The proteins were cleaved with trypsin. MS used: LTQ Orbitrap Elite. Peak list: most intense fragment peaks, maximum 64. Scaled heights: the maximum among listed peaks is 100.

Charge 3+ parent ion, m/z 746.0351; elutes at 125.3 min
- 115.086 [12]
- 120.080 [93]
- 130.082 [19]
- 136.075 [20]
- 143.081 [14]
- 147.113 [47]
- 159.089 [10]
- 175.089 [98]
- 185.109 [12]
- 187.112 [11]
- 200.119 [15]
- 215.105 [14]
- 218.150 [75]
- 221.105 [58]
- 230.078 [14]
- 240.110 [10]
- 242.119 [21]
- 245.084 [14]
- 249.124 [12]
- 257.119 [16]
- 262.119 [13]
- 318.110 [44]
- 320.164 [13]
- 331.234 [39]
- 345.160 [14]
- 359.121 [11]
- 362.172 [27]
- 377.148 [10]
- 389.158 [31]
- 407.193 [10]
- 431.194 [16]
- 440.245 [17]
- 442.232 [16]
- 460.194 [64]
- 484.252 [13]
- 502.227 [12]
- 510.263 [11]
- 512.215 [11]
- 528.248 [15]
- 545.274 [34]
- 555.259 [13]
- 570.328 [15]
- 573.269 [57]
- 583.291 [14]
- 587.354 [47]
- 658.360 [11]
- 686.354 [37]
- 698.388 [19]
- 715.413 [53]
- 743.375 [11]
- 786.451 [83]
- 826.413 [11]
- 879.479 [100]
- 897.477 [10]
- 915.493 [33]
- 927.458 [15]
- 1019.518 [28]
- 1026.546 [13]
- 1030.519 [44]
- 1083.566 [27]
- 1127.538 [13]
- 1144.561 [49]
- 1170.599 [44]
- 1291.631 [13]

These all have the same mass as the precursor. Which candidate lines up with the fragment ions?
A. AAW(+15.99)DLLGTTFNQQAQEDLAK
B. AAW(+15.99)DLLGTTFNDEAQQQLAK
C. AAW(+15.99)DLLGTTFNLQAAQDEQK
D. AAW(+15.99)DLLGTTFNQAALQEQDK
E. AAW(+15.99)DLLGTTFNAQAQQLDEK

(B)
Tally of matched b and y ions: 11 for A, 15 for B, 9 for C, 9 for D and 9 for E.

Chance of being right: 0.90
Assignments: a2 115.086 | imm(F) 120.080 | b2 143.081 | y1 147.113 | y2 218.150 | ND internal 230.078 | TF internal 249.124 | FN internal 262.119 | W(+15.99)D internal 318.110 | y3 331.234 | b3 345.160 | NDE internal 359.121 | FND internal 377.148 | GTTF internal 407.193 | W(+15.99)DL internal 431.194 | a5 545.274 | b5-H2O 555.259 | y5-NH3 570.328 | b5 573.269 | y5 587.354 | a6 658.360 | b6 686.354 | y6-NH3 698.388 | y6 715.413 | b7 743.375 | y7 786.451 | b8-H2O 826.413 | y8-H2O 897.477 | y8 915.493 | b9-H2O 927.458 | y9 1030.519 | y10-NH3 1127.538 | y10 1144.561 | y11 1291.631